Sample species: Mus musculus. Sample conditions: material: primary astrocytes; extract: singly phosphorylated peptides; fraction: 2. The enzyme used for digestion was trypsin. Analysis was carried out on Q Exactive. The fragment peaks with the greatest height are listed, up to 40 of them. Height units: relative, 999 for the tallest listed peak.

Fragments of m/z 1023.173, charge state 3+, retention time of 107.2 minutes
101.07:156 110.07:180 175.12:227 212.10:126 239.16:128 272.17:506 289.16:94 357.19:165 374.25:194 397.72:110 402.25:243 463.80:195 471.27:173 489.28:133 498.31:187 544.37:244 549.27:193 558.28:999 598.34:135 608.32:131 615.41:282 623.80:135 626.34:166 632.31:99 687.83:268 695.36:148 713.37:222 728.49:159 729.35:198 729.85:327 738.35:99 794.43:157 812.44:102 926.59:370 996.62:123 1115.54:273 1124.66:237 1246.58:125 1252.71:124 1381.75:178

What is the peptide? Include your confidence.
- (itraq4)-SGISHSVTSDMQTIEQES(ph)PTLAK(itraq4)PR, probability 99%

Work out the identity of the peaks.
101.07 imm(Q) | 110.07 imm(H) | 175.12 y1+ | 272.17 y2+ | 289.16 b2+ | 357.19 b6++ | 374.25 a3+ | 397.72 b7-H2O++ | 402.25 b3+ | 463.80 y7++ | 471.27 b4-H2O+ | 489.28 b4+ | 498.31 y8-H3PO4++ | 544.37 y3+ | 549.27 b10-H2O++ | 558.28 b10++ | 598.34 a5+ | 608.32 b5-H2O+ | 615.41 y4+ | 623.80 b11++ | 626.34 b5+ | 687.83 b12++ | 695.36 b6-H2O+ | 713.37 b6+ | 728.49 y5+ | 729.35 b13-H2O++ | 729.85 b13-H2O++ 13C | 738.35 b13++ | 794.43 b7-H2O+ | 812.44 b7+ | 926.59 y7+ | 1115.54 b10+ | 1124.66 y9-H3PO4+ | 1246.58 b11+ | 1252.71 y10-H3PO4+ | 1381.75 y11-H3PO4+